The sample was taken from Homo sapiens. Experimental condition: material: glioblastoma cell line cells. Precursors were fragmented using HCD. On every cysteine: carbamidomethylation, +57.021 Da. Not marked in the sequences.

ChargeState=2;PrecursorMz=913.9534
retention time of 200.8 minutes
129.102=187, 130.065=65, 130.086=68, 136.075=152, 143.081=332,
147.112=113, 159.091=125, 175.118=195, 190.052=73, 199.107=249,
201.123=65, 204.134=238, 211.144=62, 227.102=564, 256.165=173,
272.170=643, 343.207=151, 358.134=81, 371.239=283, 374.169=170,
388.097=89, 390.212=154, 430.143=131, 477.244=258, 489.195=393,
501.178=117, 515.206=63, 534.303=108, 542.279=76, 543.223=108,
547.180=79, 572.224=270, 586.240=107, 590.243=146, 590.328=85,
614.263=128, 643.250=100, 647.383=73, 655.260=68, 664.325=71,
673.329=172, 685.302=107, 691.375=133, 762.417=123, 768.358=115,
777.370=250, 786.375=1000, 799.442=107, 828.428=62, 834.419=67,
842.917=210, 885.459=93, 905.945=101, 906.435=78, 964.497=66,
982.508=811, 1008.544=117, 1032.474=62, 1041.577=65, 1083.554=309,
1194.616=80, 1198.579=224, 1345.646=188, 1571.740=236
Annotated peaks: y14++ at 786.375 | y9 at 982.508 | internal PE at 227.102 | internal PEFD at 489.195 | b1 at 143.081 | y10 at 1083.554 | y4 at 477.244 | y14-H2O++ at 777.370 | internal TP at 199.107 | y2 at 204.134 | y14 at 1571.740 | y11 at 1198.579 | y15++ at 842.917 | y12 at 1345.646 | y1-H2O at 129.102 | b2 at 256.165 | y12++ at 673.329 | internal PEF at 374.169 | y3 at 390.212 | internal PEFDT at 590.243 | y6 at 691.375 | immonium W at 159.091 | y1 at 147.112 | y8 at 885.459 | y5 at 590.328 | y10++ at 542.279 | y12-H2O++ at 664.325 | y1-NH3 at 130.086 | y9-H2O at 964.497 | internal LS at 201.123 | y7 at 828.428 | internal LP at 211.144
Leading candidate: [Carbamyl]-VLPEFDTPGHTLSWGK
Assignment confidence: high
Modified residues: carbamylation on the N-terminus | Calculated monoisotopic mass: 1825.8999 Da | Explained intensity: 64% | From protein: Beta-hexosaminidase subunit beta (HEXB, P07686) | Protein positions: 285-300 | Protein's organism: Homo sapiens | Neutral mass: 1825.892 Da | Stretches of unproven order: P3-E4